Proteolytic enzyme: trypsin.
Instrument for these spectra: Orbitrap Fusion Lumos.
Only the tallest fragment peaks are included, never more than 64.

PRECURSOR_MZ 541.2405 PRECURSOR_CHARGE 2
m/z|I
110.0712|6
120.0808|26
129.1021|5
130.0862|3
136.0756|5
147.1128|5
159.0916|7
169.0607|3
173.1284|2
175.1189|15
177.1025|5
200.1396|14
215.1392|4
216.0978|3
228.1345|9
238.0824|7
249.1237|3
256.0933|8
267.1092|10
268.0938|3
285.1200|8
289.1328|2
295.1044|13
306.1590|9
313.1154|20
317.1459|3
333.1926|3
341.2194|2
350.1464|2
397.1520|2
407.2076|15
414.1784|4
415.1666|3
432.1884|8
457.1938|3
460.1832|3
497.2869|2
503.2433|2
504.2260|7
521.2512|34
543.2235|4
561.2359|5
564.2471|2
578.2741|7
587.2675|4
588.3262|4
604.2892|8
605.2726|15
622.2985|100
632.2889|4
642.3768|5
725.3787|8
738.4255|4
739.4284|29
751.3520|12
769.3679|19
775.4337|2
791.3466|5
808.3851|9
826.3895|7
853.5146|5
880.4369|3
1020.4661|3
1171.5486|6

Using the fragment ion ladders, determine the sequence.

The precursor is at m/z 541.2405, its charge is 2+, and its neutral mass is 1080.466 Da.

y ladder, starting at 19.018 for water plus a proton, read from the C-terminus:
y1 175.1189: +156.1011 = R
y2 306.1590: +131.0401 = M
y3 407.2076: +101.0486 = T
y4 521.2512: +114.0436 = N
y5 622.2985: +101.0473 = T
y6 769.3679: +147.0694 = F
y7 826.3895: +57.0216 = G
Last y ion to whole peptide (MH+): 255.08 = a gap, left open

b ions in order from the N-terminus, measured from a proton (1.007):
b 169.0607: +168.0534 = a gap, left open
b 256.0933: +87.0326 = S
b 313.1154: +57.0221 = G
b 460.1832: +147.0678 = F
b 561.2359: +101.0527 = T

Putting the steps together: <gap 168.0534>SGFTNTMR. This is not a full sequence.

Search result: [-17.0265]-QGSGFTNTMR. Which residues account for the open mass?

168.0534: [-17.0265]-QG, 168.053 by calculation
Calculated mass 1080.466 Da; observed 1080.466 Da.

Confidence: 99%
Peak assignments: imm. F = 120.0808, b2 = 169.0607, y1 = 175.1189, int(TN) = 216.0978, b3-H2O = 238.0824, int(FT) = 249.1237, b3 = 256.0933, a4 = 285.1200, y2-NH3 = 289.1328, b4-H2O = 295.1044, y2 = 306.1590, b4 = 313.1154, int(TNT) = 317.1459, y3 = 407.2076, a5 = 432.1884, b5 = 460.1832, y4-H2O = 503.2433, y4-NH3 = 504.2260, y4 = 521.2512, b6-H2O = 543.2235, b6 = 561.2359, y5-H2O = 604.2892, y5-NH3 = 605.2726, y5 = 622.2985, y6-H2O = 751.3520, y6 = 769.3679, y7-H2O = 808.3851, y7 = 826.3895